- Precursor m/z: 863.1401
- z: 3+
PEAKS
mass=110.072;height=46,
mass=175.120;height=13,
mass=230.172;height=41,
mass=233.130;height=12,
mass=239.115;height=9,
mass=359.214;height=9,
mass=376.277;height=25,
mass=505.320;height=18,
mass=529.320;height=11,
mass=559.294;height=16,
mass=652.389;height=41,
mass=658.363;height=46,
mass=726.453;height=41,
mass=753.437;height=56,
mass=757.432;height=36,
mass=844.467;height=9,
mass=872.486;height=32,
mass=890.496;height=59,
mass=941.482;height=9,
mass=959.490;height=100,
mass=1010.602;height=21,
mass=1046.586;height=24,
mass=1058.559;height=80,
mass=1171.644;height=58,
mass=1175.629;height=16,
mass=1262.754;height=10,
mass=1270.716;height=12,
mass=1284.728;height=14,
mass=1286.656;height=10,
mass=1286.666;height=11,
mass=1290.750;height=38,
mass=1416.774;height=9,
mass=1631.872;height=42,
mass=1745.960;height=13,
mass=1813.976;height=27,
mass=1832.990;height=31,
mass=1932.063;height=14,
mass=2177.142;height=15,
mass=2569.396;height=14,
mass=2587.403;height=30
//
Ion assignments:
376.277 y1
505.320 y2
652.389 y3
753.437 y4
890.496 y5
1046.586 y7
1175.629 y8
1416.774 y10
872.486 y13(2+)
359.214 b1
529.320 b3
658.363 b4
757.432 b5
844.467 b6
959.490 b7
1058.559 b8
1171.644 b9
1284.728 b10
1286.656 y9-NH3
941.482 b7-H2O
2587.403 precursor
239.115 internal-HT
110.072 imm. H
230.172 cleaved tag
Proposed sequence: (tmt)-EGLEVSDVIIQEGVHTFEK(tmt)
Probability: 0.99
Formula: C110[13C]8H189N25[15N]2O37; Backbone bonds with an ion: 16 of 18; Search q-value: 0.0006; Precursor neutral mass: 2586.398 Da; Order not shown by the fragments: G2-L3, G13-V14

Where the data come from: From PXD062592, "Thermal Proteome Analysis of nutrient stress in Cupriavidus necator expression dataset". The biological material was derived from Cupriavidus necator H16. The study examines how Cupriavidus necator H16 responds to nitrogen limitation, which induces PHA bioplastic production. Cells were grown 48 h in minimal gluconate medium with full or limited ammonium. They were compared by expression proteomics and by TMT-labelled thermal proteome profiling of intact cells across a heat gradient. Conditions of this sample: strain: H16; material: cells. Digested with trypsin. The instrument in this experiment was Q Exactive. The peak lists were processed by MaxQuant, which moves fragments of known charge to their 1+ m/z.